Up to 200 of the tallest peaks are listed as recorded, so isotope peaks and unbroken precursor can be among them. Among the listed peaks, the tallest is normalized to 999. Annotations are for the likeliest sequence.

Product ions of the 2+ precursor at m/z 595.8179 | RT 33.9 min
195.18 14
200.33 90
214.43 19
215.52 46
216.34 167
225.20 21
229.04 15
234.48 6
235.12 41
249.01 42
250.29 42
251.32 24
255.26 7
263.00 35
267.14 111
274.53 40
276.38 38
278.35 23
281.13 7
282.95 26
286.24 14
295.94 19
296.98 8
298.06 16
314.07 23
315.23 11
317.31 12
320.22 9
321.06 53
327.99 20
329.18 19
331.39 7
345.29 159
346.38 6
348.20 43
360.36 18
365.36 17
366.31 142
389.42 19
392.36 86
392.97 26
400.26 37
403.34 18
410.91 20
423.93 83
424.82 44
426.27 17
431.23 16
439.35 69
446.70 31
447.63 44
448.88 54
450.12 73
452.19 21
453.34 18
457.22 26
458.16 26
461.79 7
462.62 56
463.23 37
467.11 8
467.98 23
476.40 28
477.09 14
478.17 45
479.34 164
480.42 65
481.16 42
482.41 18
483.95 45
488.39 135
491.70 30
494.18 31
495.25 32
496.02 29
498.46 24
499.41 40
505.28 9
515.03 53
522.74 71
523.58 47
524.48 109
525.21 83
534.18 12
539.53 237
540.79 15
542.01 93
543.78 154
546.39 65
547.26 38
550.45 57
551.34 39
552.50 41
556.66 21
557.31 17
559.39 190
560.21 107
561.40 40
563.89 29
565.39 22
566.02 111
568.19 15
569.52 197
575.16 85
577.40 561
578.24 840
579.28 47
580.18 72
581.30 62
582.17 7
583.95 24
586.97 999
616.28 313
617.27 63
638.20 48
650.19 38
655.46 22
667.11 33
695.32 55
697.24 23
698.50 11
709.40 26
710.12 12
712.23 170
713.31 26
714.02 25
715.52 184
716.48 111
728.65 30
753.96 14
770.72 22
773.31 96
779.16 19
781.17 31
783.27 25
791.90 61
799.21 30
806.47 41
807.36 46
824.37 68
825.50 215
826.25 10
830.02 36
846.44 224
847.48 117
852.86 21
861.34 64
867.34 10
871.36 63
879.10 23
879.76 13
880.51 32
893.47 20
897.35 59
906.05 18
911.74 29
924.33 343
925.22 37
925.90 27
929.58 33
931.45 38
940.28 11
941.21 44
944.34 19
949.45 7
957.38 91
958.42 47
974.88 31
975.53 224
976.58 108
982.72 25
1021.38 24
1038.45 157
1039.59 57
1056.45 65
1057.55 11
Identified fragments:
- 216.34: b2
- 267.14: y2
- 345.29: b3
- 366.31: y3
- 423.93: y7++
- 458.16: b4-H2O
- 479.34: y4
- 480.42: y4 iso1
- 488.39: y8++
- 575.16: b5
- 586.97: parent-H2O++
- 616.28: y5
- 617.27: y5 iso1
- 695.32: b6-NH3
- 712.23: b6
- 713.31: b6 iso1
- 715.52: y6
- 716.48: y6 iso1
- 807.36: b7-H2O
- 825.50: b7
- 846.44: y7
- 847.48: y7 iso1
- 924.33: b8
- 925.22: b8 iso1
- 975.53: y8
- 976.58: y8 iso1
- 1038.45: b9
- 1039.59: b9 iso1
Match: SQEMVHLVNK(+6.02)
Certainty: confident
PTMs: a heavy SILAC label on K10; Formula: C44[13C]6H85N15O16S; Mass error: -0.7 ppm; Intensity explained: 40%; Backbone bonds with an ion: 8 of 9; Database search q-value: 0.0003; Species: Mus musculus; Neutral mass: 1189.621 Da

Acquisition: The biological material was derived from Mus musculus. Recorded for this sample: strain: TtT/GF; material: cultured cells; silac mix: vehicle (light) and TGFβ (heavy); fraction: fraction 14. Enzymatic digestion was performed using trypsin. Note that the instrument was LTQ Orbitrap. MS2 resolution: low (0.5 m/z tolerance).